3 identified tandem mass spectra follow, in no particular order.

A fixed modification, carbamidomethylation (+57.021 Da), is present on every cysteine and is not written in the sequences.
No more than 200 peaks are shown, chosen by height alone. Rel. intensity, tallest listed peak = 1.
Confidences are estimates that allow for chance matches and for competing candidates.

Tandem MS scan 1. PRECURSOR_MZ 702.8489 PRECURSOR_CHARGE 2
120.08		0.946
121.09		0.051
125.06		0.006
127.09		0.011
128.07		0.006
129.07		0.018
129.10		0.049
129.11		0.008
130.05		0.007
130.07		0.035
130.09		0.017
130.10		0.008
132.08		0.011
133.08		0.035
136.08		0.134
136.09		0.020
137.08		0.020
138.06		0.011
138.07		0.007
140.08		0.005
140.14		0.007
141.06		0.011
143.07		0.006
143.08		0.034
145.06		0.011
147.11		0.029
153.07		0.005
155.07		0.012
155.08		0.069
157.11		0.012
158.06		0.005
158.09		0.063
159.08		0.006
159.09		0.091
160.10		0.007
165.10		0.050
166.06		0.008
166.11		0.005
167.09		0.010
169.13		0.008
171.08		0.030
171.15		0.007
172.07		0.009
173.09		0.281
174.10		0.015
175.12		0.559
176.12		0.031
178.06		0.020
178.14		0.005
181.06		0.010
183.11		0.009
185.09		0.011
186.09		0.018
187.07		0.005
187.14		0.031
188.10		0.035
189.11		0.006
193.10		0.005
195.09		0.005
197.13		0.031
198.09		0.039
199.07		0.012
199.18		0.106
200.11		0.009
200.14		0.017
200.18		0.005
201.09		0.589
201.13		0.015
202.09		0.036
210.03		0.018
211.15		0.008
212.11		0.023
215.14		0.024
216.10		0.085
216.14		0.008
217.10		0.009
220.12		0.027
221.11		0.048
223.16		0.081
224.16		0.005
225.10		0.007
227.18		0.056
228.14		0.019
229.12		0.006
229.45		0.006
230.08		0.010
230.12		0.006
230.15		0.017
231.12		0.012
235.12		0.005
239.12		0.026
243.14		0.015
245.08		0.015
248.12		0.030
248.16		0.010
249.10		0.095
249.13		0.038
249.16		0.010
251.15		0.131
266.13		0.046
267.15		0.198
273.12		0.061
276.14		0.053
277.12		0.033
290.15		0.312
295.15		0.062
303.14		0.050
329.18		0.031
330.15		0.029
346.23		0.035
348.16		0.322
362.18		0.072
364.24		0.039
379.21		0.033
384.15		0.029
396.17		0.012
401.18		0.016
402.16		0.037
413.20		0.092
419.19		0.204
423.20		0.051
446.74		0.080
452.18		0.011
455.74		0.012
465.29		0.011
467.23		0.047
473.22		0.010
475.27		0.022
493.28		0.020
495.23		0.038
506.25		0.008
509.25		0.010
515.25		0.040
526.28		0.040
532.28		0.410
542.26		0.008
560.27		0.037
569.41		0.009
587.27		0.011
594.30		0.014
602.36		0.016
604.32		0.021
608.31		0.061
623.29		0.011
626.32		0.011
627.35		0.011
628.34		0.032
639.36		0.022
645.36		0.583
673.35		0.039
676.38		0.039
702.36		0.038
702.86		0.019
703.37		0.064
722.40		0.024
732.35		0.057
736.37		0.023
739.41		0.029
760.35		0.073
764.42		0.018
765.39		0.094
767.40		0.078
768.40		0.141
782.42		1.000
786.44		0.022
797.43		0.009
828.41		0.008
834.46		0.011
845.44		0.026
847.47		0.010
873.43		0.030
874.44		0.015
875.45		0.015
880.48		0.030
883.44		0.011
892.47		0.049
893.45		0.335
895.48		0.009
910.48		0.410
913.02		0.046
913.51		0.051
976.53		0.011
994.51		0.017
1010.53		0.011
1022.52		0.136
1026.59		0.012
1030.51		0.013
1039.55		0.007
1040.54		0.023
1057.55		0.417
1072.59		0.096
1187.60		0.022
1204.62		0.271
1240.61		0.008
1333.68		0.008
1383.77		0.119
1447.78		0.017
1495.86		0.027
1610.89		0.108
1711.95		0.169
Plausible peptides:
1. AEFFQHLIEDR 0.99
Modifications: none; Formula: C64H93N17O19; Precursor error: -0.1 ppm; Source protein: Protein transport protein Sec24B (SEC24B, O95487)
Assigned peaks: 175.12 -> y1, 290.15 -> y2, 419.19 -> y3, 532.28 -> y4, 645.36 -> y5, 782.42 -> y6, 910.48 -> y7, 455.74 -> y7 2+, 1057.55 -> y8, 1204.62 -> y9, 201.09 -> b2, 348.16 -> b3, 495.23 -> b4, 623.29 -> b5, 760.35 -> b6, 873.43 -> b7, 157.11 -> y1-H2O, 158.09 -> y1-NH3, 273.12 -> y2-NH3, 401.18 -> y3-H2O, 402.16 -> y3-NH3, 515.25 -> y4-NH3, 627.35 -> y5-H2O, 628.34 -> y5-NH3, 764.42 -> y6-H2O, 765.39 -> y6-NH3, 892.47 -> y7-H2O, 893.45 -> y7-NH3, 446.74 -> y7-H2O 2+, 1039.55 -> y8-H2O, 1187.60 -> y9-NH3, 594.30 -> y9-NH3 2+, 330.15 -> b3-H2O, 173.09 -> a2, 467.23 -> a4, 732.35 -> a6, 702.86 -> parent 2+, 199.18 -> int. LI-CO, 215.14 -> int. IE-CO, 223.16 -> int. HL-CO, 227.18 -> int. LI, 243.14 -> int. IE, 245.08 -> int. ED, 249.13 -> int. EF-CO, 251.15 -> int. HL, 266.13 -> int. QH, 267.15 -> int. FF-CO, 276.14 -> int. FQ, 277.12 -> int. EF, 295.15 -> int. FF, 364.24 -> int. HLI, 379.21 -> int. QHL, 413.20 -> int. FQH, 423.20 -> int. FFQ, 493.28 -> int. HLIE, 526.28 -> int. FQHL, 560.27 -> int. FFQH, 120.08 -> F immonium, 129.11 -> R immonium, 121.09 -> F immonium isotope, 174.10 -> a2 isotope, 176.12 -> y1 isotope, 200.18 -> int. LI-CO isotope, 202.09 -> b2 isotope, 216.14 -> int. IE-CO isotope, 224.16 -> int. HL-CO isotope

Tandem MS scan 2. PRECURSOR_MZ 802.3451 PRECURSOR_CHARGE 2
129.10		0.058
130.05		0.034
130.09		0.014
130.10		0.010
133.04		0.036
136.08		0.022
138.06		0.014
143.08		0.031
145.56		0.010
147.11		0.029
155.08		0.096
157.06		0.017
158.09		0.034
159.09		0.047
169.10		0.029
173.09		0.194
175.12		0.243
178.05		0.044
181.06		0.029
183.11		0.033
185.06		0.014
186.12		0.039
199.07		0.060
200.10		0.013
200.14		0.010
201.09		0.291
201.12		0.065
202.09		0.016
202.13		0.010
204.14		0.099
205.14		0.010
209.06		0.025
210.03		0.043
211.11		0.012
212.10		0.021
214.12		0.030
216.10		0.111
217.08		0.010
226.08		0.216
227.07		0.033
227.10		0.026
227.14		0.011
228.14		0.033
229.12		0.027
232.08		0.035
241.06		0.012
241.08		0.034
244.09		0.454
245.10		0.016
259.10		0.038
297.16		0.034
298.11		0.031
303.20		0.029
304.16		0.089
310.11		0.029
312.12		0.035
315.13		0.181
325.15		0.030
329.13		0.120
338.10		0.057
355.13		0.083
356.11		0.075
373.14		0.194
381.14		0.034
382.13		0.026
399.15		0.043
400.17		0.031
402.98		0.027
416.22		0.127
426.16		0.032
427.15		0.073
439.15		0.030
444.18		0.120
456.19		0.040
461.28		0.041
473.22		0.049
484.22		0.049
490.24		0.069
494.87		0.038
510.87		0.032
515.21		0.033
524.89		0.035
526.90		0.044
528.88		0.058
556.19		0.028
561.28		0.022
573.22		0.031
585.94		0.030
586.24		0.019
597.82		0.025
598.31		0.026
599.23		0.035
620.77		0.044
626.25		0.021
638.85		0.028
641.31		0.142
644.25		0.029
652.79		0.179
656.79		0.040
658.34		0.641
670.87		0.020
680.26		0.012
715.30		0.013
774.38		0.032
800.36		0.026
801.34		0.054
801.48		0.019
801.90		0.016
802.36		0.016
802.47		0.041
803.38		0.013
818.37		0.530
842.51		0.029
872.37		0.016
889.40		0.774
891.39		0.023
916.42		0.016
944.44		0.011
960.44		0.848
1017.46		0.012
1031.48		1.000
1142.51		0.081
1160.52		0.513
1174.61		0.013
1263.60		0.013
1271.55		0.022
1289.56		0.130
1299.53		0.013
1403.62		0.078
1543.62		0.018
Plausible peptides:
1. AENEEAAACPAWER 0.99
Modifications: only the fixed ones; Formula: C66H98N20O25S; Precursor error: +1.5 ppm; Source protein: Microtubule-associated protein 1A (MAP1A, P78559)
Assigned peaks: 175.12 -> y1, 304.16 -> y2, 490.24 -> y3, 561.28 -> y4, 658.34 -> y5, 818.37 -> y6, 889.40 -> y7, 960.44 -> y8, 1031.48 -> y9, 1160.52 -> y10, 1289.56 -> y11, 1403.62 -> y12, 201.09 -> b2, 315.13 -> b3, 444.18 -> b4, 573.22 -> b5, 644.25 -> b6, 715.30 -> b7, 158.09 -> y1-NH3, 473.22 -> y3-NH3, 641.31 -> y5-NH3, 800.36 -> y6-H2O, 872.37 -> y7-NH3, 1142.51 -> y10-H2O, 1271.55 -> y11-H2O, 298.11 -> b3-NH3, 426.16 -> b4-H2O, 427.15 -> b4-NH3, 556.19 -> b5-NH3, 626.25 -> b6-H2O, 173.09 -> a2, 143.08 -> int. AA, 169.10 -> int. PA, 214.12 -> int. AAA, 216.10 -> int. EN-CO, 226.08 -> int. EN-H2O, 232.08 -> int. AC, 241.08 -> int. EE-H2O, 244.09 -> int. EN, 259.10 -> int. EE, 329.13 -> int. ACP, 355.13 -> int. ENE-H2O, 373.14 -> int. ENE, 400.17 -> int. AACP, 484.22 -> int. PAWE, 515.21 -> int. CPAW, 133.04 -> C(cam) immonium, 159.09 -> W immonium, 202.09 -> b2 isotope, 245.10 -> int. EN isotope

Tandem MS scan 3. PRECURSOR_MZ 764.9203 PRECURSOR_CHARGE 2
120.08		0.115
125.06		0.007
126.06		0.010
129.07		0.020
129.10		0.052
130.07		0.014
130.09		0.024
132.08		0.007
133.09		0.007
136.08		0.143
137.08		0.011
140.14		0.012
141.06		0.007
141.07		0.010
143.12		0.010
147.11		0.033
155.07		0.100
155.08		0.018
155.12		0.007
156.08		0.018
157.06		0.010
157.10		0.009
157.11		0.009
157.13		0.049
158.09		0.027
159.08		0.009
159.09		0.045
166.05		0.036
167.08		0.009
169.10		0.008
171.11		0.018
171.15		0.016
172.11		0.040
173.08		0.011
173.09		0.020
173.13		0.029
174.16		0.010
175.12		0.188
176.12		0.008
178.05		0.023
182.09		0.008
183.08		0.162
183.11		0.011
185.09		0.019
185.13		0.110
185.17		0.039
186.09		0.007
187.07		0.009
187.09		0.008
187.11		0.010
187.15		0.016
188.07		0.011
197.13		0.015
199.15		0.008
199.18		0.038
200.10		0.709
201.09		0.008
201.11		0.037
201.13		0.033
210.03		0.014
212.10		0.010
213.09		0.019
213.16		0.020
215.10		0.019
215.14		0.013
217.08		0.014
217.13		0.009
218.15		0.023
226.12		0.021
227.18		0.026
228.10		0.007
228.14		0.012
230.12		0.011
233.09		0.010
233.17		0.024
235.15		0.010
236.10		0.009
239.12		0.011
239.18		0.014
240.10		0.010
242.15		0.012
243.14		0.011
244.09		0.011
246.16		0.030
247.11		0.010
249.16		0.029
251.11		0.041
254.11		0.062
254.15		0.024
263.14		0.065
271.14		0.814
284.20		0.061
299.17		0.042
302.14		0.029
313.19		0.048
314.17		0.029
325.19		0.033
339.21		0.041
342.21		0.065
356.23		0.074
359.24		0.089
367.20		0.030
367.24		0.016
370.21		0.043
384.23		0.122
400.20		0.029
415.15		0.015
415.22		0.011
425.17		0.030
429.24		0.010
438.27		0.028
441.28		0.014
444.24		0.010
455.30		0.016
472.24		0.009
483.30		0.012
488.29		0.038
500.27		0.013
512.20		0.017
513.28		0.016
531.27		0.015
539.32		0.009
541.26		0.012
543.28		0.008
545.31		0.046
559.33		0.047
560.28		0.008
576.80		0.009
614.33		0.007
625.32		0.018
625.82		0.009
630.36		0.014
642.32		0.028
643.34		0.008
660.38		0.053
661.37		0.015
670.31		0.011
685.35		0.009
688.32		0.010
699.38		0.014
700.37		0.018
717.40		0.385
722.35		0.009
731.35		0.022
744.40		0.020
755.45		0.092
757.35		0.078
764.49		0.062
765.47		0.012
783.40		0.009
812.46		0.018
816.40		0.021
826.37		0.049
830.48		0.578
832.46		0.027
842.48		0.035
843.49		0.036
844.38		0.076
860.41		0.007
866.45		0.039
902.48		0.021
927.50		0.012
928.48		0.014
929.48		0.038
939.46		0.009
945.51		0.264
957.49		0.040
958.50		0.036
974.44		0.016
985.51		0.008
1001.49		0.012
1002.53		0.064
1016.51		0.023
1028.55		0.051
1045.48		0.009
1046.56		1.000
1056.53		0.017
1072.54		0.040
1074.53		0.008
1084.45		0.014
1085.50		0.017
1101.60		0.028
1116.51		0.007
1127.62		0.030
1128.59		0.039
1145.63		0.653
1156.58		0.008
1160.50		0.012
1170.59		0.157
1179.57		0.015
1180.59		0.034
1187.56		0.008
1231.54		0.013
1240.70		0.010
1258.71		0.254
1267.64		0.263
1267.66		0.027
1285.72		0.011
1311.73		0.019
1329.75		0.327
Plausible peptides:
1. AQALVTDLGTAELAR 0.99
Modifications: none; Formula: C65H113N19O23; Precursor error: +0.2 ppm; Source protein: RAS protein activator like-3 (RASAL3, Q86YV0)
Assigned peaks: 175.12 -> y1, 246.16 -> y2, 359.24 -> y3, 488.29 -> y4, 717.40 -> y7, 830.48 -> y8, 945.51 -> y9, 1046.56 -> y10, 1145.63 -> y11, 1258.71 -> y12, 1329.75 -> y13, 200.10 -> b2, 271.14 -> b3, 384.23 -> b4, 483.30 -> b5, 699.38 -> b7, 812.46 -> b8, 157.11 -> y1-H2O, 158.09 -> y1-NH3, 700.37 -> y7-NH3, 927.50 -> y9-H2O, 928.48 -> y9-NH3, 1028.55 -> y10-H2O, 1127.62 -> y11-H2O, 1128.59 -> y11-NH3, 1240.70 -> y12-H2O, 1311.73 -> y13-H2O, 182.09 -> b2-H2O, 183.08 -> b2-NH3, 254.11 -> b3-NH3, 367.20 -> b4-NH3, 172.11 -> a2, 356.23 -> a4, 455.30 -> a5, 141.07 -> int. GT-H2O, 143.12 -> int. LG-CO, 155.08 -> int. TA-H2O, 157.13 -> int. AL-CO, 159.08 -> int. GT, 171.11 -> int. LG, 173.09 -> int. TA, 173.13 -> int. VT-CO, 183.11 -> int. VT-H2O, 185.13 -> int. AL, 185.17 -> int. LV-CO, 201.09 -> int. AE, 201.13 -> int. VT, 212.10 -> int. GTA-H2O, 213.16 -> int. LV, 215.14 -> int. EL-CO, 217.08 -> int. TD, 230.12 -> int. GTA, 243.14 -> int. EL, 284.20 -> int. ALV, 302.14 -> int. TAE, 313.19 -> int. QAL, 314.17 -> int. AEL, 415.22 -> int. TAEL, 429.24 -> int. LVTD, 176.12 -> y1 isotope, 201.11 -> b2 isotope

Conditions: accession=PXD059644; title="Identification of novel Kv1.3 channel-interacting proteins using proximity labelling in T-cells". The sample comes from Homo sapiens. Digestion was done with trypsin. MS instrument: Q Exactive. Fragment m/z values are singly charged equivalents where a charge could be assigned, and as recorded otherwise.